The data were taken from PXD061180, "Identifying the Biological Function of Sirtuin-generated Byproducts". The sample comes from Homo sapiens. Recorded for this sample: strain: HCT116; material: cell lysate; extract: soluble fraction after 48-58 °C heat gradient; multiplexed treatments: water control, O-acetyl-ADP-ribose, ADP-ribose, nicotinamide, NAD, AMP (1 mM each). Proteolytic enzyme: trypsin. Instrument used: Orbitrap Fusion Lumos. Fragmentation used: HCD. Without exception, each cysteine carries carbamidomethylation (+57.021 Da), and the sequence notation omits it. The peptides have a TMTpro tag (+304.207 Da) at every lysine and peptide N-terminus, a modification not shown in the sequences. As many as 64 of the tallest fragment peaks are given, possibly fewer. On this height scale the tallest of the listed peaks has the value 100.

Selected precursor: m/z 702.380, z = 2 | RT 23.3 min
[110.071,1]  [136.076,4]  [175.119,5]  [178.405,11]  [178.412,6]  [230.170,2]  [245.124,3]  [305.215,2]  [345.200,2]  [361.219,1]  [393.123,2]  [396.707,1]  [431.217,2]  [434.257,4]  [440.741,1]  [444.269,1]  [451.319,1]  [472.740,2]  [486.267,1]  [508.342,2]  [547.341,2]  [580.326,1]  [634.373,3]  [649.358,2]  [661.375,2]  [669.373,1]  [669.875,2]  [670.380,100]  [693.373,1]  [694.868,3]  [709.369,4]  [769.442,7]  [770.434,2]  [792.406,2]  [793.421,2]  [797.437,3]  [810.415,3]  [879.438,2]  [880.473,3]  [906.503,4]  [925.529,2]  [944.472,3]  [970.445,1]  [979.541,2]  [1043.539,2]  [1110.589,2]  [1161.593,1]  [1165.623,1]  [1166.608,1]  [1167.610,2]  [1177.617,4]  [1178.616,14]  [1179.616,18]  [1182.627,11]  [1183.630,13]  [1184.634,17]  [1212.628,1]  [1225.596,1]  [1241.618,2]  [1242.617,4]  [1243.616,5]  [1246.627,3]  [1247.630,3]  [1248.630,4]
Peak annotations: 175.119 (y1) | 361.219 (y3) | 434.257 (b1) | 547.341 (b2) | 634.373 (b3) | 797.437 (b4) | 944.472 (b5) | 1043.539 (b6) | 245.124 (y2-NH3) | 793.421 (y7-CH4SO) | 906.503 (y8-CH4SO) | 880.473 (b5-CH4SO) | 979.541 (b6-CH4SO) | 769.442 (a4) | 670.380 (parent-CH4SO(2+)) | 693.373 (parent-H2O(2+)) | 136.076 (imm(Y)) | 305.215 (cleaved tag)
Leading candidate: ELSYM[+15.9949]VVSR [0.90]
PTMs: oxidation on M5; Calculated monoisotopic mass: 1402.7451 Da; Bond coverage: 7 of 8; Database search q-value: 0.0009; Species: Homo sapiens; Neutral mass: 1402.745 Da; Residues whose order the peaks leave open: V7-S8